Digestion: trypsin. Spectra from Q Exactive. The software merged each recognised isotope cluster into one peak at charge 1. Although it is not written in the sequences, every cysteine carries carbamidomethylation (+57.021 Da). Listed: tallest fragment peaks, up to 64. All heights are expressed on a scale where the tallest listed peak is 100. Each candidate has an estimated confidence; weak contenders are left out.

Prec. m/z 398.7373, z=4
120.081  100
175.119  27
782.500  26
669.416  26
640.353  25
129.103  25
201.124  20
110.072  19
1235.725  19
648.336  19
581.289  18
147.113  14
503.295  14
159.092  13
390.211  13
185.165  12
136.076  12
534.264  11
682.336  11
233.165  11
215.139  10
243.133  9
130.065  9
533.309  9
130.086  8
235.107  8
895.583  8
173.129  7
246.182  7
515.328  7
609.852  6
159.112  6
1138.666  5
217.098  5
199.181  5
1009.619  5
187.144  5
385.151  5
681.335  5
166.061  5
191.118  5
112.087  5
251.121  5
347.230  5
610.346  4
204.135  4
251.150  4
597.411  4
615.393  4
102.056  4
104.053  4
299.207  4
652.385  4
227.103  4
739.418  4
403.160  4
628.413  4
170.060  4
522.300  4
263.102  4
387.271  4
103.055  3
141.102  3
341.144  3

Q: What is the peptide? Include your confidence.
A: {"DLKPENLLLRPQR": 0.99}

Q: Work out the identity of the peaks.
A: 175.12 (y1); 669.42 (y5); 782.50 (y6); 895.58 (y7); 1009.62 (y8); 1138.67 (y9); 1235.73 (y10); 652.39 (y5-NH3); 609.85 (y10-NH3 2+); 201.12 (a2); 341.14 (int(PEN)); 102.06 (immonium E); 112.09 (immonium R-NH3)

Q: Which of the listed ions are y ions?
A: y1, y5, y6, y7, y8, y9 and y10.